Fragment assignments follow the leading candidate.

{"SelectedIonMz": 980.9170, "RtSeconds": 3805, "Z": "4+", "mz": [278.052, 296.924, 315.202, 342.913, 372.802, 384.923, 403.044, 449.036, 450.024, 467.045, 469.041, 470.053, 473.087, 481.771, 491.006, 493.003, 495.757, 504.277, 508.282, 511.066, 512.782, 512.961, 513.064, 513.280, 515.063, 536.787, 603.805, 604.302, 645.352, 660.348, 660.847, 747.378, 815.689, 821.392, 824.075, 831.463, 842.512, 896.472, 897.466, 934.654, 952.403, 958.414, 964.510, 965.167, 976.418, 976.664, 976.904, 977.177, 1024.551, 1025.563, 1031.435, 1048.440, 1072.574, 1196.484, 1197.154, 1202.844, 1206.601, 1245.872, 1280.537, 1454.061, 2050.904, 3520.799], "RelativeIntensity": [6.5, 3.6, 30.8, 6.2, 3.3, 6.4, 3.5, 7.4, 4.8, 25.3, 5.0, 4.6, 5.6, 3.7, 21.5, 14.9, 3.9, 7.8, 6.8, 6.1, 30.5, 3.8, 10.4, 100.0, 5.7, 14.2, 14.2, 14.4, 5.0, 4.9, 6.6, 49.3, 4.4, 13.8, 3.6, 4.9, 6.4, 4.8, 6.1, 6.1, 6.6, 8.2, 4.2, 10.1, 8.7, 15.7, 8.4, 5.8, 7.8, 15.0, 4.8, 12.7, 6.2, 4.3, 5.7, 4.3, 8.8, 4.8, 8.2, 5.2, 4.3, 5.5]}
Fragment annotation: y3 +PAK (315.202), y6 +SKD (645.352), y8 +SV (831.463), y10^2 +PS (508.282), y11 +G (1072.574), y11^2 (536.787), y24^3 (815.689), y25^2 +N[Deamidated] (1280.537), y28^3 +PSE (958.414), b10 (1048.440), b10-17 (1031.435), prec-18^4 (976.418), prec-17^4 (976.664)
Best hit: DASEASKEETPSEN[Deamidated]GM[Oxidation]NN[Deamidated]GDHEVASEDGPSSVSKDPAK (outside chance, 35%) or DASEASKEETPSEN[Deamidated]GM[Oxidation]N[Deamidated]NGDHEVASEDGPSSVSKDPAK (outside chance, 10%) or DASEASKEETPSENGM[Oxidation]N[Deamidated]N[Deamidated]GDHEVASEDGPSSVSKDPAK (outside chance, 5%) or anything else (uncertain, 50%)
Measured neutral mass: 3919.639 Da

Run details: The proteins underwent trypsin digestion. Spectrometer: Q Exactive.